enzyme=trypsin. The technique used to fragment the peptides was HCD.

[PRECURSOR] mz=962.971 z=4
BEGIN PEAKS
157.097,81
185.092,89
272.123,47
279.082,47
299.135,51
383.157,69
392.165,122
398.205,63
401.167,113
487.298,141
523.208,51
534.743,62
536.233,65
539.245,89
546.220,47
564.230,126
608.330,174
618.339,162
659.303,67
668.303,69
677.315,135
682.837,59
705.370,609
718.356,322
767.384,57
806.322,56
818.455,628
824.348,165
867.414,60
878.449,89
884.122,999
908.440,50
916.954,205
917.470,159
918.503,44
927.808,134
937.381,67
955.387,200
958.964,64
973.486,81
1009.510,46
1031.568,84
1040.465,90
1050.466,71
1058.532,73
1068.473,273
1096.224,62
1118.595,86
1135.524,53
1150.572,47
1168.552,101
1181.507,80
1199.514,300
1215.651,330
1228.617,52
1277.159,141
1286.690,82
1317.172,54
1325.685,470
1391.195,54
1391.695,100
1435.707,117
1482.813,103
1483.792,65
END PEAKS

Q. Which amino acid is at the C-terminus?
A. Residue: arginine (R).

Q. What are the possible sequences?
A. SPSEYLM(ox)MLMPPSQEEEKDKPVAPSNVLSMAQLR - very likely; else SPSEYLMM(ox)LMPPSQEEEKDKPVAPSNVLSMAQLR - long shot
The site of the modification is ambiguous.

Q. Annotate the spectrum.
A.
y4	487.30
y5	618.34
y6	705.37
y7	818.46
y9	1031.57
y10	1118.60
y11	1215.65
y11(2+)	608.33
y12	1286.69
y14	1482.81
y22(2+)	1228.62
y23(2+)	1277.16
y24(2+)	1325.69
y24(3+)	884.12
y25(2+)	1391.20
y25(3+)	927.81
y32(4+)	916.95
b2	185.09
b3	272.12
b4	401.17
b5	564.23
b6	677.32
b7	824.35
b8	955.39
b9	1068.47
b10	1199.51
y17-18(2+)	918.50
y24-17(2+)	1317.17
b4-18	383.16
b5-18	546.22
b6-18	659.30
b8-18	937.38
b9-18	1050.47
b10-18	1181.51
a2	157.10
a5	536.23
internal M(ox)M	279.08
internal PSN	299.14
internal LM(ox)M	392.17
internal PSNV	398.21
internal M(ox)MLM	523.21
internal PPSQE	539.25
y25(2+) 13C	1391.70